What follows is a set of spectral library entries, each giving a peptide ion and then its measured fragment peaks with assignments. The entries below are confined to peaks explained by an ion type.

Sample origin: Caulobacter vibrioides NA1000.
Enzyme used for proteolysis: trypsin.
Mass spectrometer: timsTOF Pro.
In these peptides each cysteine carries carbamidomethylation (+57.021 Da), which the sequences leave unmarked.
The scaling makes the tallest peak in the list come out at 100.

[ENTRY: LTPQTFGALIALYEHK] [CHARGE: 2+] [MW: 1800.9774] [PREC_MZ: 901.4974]
#mass/charge,Height (%),ion
1587.854,100,y14
1569.844,21,y14-H2O
1801.990,20,parent
760.407,14,y6
1688.900,13,y15
873.488,9,y7
785.426,9,y14-H2O^2
576.280,7,y4
327.164,7,TPQ internal
688.364,7,b6
413.218,6,y3
670.356,6,b6-H2O
1115.622,6,y10+i
541.306,5,b5
986.560,5,y8
1114.627,4,y10
736.898,3,y13-H2O^2
745.916,3,y13^2
798.417,3,b8-H2O
284.171,3,y2
602.294,3,PQTFGA internal
558.268,3,y4-H2O
1362.736,2,y12
1057.608,2,y9
1261.679,2,y11
1039.582,2,y9-H2O
929.516,2,b9
911.497,2,b9-H2O
$$$$
ID confidence: 99%

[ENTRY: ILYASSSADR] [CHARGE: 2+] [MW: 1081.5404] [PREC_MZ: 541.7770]
#mass/charge,Height (%),ion
856.379,100,y8
622.281,72,y6
693.318,58,y7
535.243,24,y5
969.462,22,y9
532.774,19,parent-H2O^2
448.213,14,y4
390.241,10,b3
419.692,9,y8-H2O^2
361.179,7,y3
431.190,7,y4-NH3
$$$$
ID confidence: 99%

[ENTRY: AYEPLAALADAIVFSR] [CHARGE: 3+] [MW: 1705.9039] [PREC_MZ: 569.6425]
#mass/charge,Height (%),ion
508.287,100,y4
621.371,53,y5
807.436,47,y7
409.219,40,y3
878.473,33,y8
692.405,29,y6
716.363,24,b7
353.216,15,PLAA internal
645.324,13,b6
829.447,8,b8
537.340,8,PLAALA internal
411.225,6,EPLA internal
574.287,6,b5
300.156,6,LAD internal
282.180,5,PLA internal
364.152,4,b3
392.191,4,y3-NH3
466.300,4,PLAAL internal
256.166,3,LAA internal
311.188,3,y5^2
235.108,3,b2
991.561,3,y9
1086.544,3,b11
245.127,3,y2-NH3
262.150,2,y2
$$$$
ID confidence: 99%